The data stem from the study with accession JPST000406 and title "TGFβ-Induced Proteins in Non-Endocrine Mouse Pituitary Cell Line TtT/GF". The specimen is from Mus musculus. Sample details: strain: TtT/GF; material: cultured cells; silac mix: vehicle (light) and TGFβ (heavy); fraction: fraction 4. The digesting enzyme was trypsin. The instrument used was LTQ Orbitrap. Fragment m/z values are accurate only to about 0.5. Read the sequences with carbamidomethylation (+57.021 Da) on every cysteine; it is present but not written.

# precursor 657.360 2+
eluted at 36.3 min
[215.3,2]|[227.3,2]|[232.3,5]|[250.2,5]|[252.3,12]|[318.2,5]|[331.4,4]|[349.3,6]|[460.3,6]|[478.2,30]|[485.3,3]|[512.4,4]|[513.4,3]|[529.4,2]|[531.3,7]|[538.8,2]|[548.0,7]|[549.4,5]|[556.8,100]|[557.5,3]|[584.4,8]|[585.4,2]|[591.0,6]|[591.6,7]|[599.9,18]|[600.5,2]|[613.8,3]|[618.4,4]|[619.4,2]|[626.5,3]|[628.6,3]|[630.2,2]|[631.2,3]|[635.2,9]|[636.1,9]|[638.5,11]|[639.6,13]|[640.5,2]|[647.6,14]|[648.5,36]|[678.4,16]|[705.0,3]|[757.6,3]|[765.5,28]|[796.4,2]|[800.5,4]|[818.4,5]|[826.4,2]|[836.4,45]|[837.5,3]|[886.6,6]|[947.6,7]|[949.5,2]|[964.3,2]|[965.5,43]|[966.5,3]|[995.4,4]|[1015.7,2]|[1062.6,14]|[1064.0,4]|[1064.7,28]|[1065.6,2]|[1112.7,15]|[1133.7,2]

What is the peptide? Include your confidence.
1) DK[Label:13C(6)]VEASSLPEAR[Label:13C(6)]	99%

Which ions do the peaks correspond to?
ion	m/z
y8	836.4
y9	965.5
prec-H2O^2	648.5
y4 or b4	478.2
y7	765.5
y10	1064.7
y11^2	599.9
y6	678.4
b10	1062.6
y2	252.3
y9-H2O	947.6
b5-H2O	531.3
b3	349.3
b2	250.2
b5	549.4
b6-H2O	618.4
y9 isotope	966.5
y8 isotope	837.5
b11	1133.7
y10 isotope	1065.6

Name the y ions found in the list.
y2, y6, y7, y8, y9, y10 and y11.

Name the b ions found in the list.
b2, b3, b5, b10 and b11.